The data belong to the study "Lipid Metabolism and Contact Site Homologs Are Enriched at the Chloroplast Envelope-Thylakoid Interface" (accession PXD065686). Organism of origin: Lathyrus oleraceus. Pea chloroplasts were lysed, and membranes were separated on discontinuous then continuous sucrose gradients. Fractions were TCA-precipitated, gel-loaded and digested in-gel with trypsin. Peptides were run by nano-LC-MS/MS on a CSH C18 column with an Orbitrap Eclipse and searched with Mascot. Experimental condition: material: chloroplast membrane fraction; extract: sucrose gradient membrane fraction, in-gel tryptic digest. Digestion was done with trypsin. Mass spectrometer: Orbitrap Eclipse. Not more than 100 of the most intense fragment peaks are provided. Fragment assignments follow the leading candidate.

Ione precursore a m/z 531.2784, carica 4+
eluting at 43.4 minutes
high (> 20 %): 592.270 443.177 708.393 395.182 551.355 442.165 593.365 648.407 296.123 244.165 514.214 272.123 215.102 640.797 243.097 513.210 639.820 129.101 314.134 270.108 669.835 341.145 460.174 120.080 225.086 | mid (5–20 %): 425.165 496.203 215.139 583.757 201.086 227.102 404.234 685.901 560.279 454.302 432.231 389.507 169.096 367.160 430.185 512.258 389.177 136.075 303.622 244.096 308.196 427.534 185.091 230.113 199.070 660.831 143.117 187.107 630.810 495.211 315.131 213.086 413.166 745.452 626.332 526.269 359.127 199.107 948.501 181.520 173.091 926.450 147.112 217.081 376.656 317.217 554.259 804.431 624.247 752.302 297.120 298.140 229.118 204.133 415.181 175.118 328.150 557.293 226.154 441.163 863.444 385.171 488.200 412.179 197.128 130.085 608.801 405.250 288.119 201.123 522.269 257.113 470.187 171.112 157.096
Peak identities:
147.112,y1
244.165,y2
454.302,y4
551.355,y5
648.407,y6
745.452,y7
685.901,y12++
624.247,b6
752.302,b7
376.656,b7++
514.214,b9++
592.270,b10++
395.182,b10+++
640.797,b11++
427.534,b11+++
129.101,y1-H2O
130.085,y1-NH3
226.154,y2-H2O
169.096,b2-NH3
303.622,b6-H2O++
583.757,b10-NH3++
308.196,internal-PPL
405.250,internal-PPPL
120.080,immonium F
Interpretation: KGM[Oxidation]M[Oxidation]SGQFQRPPPPPPLPK
Conf.: 99%
PTMs: oxidation on M3 and oxidation on M4 | Matched intensity: 32% | Cleavages seen: 11 of 18 | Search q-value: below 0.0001 | Protein: Protein hhl1 (KIW84_052824, A0A9D4WT78) | Organism: Pisum sativum | Order not shown by the fragments: K1-G6, F8-Q9, P16-L17